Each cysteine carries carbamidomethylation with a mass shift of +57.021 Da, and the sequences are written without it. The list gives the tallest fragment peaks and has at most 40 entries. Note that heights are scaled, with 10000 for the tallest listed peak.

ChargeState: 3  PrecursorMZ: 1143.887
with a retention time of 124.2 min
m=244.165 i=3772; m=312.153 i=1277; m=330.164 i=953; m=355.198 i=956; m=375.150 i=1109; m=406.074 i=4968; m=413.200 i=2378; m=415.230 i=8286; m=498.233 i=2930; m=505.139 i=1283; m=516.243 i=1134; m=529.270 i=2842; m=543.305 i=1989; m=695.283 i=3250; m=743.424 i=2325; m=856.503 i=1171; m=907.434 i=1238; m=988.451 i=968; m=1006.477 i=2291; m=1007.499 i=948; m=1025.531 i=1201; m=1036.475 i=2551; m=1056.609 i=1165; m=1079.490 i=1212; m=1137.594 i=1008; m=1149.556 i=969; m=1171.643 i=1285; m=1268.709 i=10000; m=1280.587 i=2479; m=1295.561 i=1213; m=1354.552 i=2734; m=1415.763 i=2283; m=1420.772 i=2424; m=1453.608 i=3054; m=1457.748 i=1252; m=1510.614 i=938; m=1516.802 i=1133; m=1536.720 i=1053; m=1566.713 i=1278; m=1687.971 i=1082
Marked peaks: 244.165 -> y2, 543.305 -> y5, 743.424 -> y7, 856.503 -> y8, 1056.609 -> y10, 1171.643 -> y11, 1268.709 -> y12, 1415.763 -> y13, 1516.802 -> y14, 375.150 -> b4, 1354.552 -> b12, 1453.608 -> b13, 1566.713 -> b14, 355.198 -> y3-18, 312.153 -> int(DTL-18), 330.164 -> int(DTL), 413.200 -> int(PDTV)
First choice: TGDTLCDEDHPIVLESMTFPDTVISIAVEPK
How sure: fairly high
Modifications: only the fixed ones
Elemental formula: C149H237N35O53S2
Monoisotopic mass: 3428.6367 Da
Neutral mass: 3428.639 Da
Residues whose order the peaks leave open: T1-T4, L5-I12, E15-M17, T22-V23, S25-I26, A27-E29, P30-K31

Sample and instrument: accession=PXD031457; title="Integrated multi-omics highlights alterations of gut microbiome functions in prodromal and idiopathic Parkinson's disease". The sample: organism: human gut metagenome; material: feces. The sample was digested using trypsin. Data were collected on Q Exactive HF.